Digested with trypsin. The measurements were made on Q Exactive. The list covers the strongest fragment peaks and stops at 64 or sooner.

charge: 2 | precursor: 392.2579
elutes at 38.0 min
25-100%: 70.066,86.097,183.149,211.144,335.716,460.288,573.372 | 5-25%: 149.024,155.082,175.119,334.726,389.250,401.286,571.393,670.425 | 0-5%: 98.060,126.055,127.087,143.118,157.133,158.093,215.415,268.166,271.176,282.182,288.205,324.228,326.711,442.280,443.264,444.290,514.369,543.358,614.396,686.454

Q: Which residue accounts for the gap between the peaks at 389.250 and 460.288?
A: For a gap of 71.038, the match is alanine (A), with residue mass 71.037.

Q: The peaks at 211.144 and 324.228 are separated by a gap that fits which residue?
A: A difference of 113.084 is observed; it matches leucine or isoleucine (L/I), residue mass 113.084.

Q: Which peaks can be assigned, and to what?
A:
175.119 y1
288.205 y2
389.250 y3
460.288 y4
573.372 y5
670.425 y6
335.716 y6²⁺
211.144 b2
324.228 b3
158.093 y1-NH3
271.176 y2-NH3
442.280 y4-H2O
443.264 y4-NH3
326.711 y6-H2O²⁺
183.149 a2
282.182 internal-PLA
70.066 imm. P
86.097 imm. L/I

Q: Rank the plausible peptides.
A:
* LPLATLR [secure, 99%]

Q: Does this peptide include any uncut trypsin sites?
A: None were missed.

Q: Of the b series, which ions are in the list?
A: b2 and b3.

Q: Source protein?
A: AB hydrolase-1 domain-containing protein (FRAAL0482, Q0RTE4), residues 131 to 137.

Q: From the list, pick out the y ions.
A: y1, y2, y3, y4, y5 and y6.